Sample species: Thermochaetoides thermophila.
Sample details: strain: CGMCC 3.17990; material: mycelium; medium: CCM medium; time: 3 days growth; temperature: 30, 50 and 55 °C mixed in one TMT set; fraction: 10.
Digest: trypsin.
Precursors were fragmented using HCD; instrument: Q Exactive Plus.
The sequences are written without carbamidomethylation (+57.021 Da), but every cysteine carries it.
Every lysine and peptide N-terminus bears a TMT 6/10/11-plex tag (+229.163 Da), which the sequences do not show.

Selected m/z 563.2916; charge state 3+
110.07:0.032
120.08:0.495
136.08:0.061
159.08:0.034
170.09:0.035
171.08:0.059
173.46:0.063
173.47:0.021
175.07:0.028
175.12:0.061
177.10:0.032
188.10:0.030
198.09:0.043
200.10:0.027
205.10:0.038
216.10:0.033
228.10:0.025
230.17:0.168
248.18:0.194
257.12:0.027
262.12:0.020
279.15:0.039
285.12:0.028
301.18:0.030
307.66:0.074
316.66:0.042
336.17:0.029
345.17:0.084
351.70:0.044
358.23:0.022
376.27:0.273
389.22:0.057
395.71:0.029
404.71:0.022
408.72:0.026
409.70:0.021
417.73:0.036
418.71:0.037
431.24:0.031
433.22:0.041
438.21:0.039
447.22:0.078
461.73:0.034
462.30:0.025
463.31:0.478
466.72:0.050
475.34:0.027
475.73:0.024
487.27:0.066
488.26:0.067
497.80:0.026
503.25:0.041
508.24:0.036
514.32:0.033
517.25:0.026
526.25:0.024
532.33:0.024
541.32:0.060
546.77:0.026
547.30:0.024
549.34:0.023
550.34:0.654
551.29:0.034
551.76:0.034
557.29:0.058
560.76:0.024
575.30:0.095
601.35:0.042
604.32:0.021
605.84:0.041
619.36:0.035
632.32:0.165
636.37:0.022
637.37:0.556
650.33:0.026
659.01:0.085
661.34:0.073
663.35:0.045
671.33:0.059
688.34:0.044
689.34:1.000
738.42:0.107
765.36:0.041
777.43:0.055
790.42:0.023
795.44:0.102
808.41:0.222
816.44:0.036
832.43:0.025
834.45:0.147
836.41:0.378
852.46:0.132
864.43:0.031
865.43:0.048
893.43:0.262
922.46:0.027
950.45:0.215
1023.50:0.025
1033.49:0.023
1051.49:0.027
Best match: GGSGSGGFGGTSSSK
Reliability: 99%
Modifications: only the fixed ones; Molecular formula: C64[13C]8H116N18[15N]2O26; Calculated monoisotopic mass: 1686.8579 Da; Precursor mass error: -2.9 ppm; Share of listed intensity explained: 73%; Protein: AAA+ ATPase domain-containing protein (CTHT_0001250, G0RZ07); Position in protein: 753-767; Taxon: Chaetomium thermophilum; Neutral mass: 1686.853 Da; Residues the ladder does not order: G1-S3
Explained peaks: 120.08: immonium F; 159.08: internal GT; 175.07: internal SS; 177.10: internal GF-CO; 198.09: internal GGT-H2O; 205.10: internal GF; 216.10: internal GGT; 230.17: cleaved tag; 262.12: internal GGF; 376.27: y1; 389.22: y6-H2O++; 417.73: y7-H2O++; 431.24: b3; 463.31: y2; 488.26: b4; 532.33: y3-H2O; 547.30: a5; 550.34: y3; 557.29: y10++; 575.30: b5; 604.32: a6; 619.36: y4-H2O; 632.32: b6; 637.37: y4; 661.34: a7; 671.33: b7-H2O; 689.34: b7; 738.42: y5; 777.43: y6-H2O; 795.44: y6; 808.41: a8; 834.45: y7-H2O; 836.41: b8; 852.46: y7; 865.43: a9; 893.43: b9; 922.46: a10; 950.45: b10; 1023.50: a11; 1033.49: b11-H2O; 1051.49: b11